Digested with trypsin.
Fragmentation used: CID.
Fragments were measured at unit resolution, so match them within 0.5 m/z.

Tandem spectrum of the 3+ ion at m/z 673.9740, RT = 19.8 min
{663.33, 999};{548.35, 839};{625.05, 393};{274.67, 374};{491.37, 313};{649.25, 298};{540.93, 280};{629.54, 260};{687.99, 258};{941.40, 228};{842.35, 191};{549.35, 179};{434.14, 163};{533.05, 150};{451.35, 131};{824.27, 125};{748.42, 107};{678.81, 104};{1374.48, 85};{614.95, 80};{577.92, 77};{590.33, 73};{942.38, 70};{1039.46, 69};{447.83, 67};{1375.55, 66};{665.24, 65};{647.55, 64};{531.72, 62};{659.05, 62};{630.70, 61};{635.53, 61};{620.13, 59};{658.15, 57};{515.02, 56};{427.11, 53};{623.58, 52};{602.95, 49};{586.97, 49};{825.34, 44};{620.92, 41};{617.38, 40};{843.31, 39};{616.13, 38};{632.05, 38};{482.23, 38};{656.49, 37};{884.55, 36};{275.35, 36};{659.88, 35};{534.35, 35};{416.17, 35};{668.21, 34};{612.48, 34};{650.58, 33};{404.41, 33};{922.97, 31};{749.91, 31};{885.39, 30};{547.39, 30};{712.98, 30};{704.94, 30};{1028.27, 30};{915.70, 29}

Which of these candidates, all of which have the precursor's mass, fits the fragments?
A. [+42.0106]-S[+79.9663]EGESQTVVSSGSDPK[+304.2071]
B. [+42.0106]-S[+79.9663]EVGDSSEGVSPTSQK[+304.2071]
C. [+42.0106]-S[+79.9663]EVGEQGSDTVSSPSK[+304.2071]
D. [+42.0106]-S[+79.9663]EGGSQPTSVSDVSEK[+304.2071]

Final answer: A, [+42.0106]-S[+79.9663]EGESQTVVSSGSDPK[+304.2071]. For the b and y ions, the match counts are 13 for A, 1 for B, 2 for C and 4 for D.

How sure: probable, 85%
Alternatives: [+42.0106]-SEGES[+79.9663]QTVVSSGSDPK[+304.2071] (outside chance, 5%)
Peak assignments, assuming the first: y1 at 451.35 | y2 at 548.35 | y2 2+ at 274.67 | y3 at 663.33 | y5 2+ at 404.41 | y6 2+ at 447.83 | y7 2+ at 491.37 | y8 2+ at 540.93 | y9 2+ at 590.33 | y11 2+ at 704.94 | y12 2+ at 748.42 | b9 at 1039.46 | b4-H3PO4 at 427.11 | b7-NH3 at 824.27 | b8-H3PO4 at 842.35 | b9-H3PO4 at 941.40 | b10-H3PO4 2+ at 515.02 | b12-H3PO4 2+ at 586.97 | b14-H3PO4 at 1374.48 | b14-H3PO4 2+ at 687.99 | y2 13C at 549.35 | b7-NH3 13C at 825.34 | b8-H3PO4 13C at 843.31 | b9-H3PO4 13C at 942.38 | b14-H3PO4 13C at 1375.55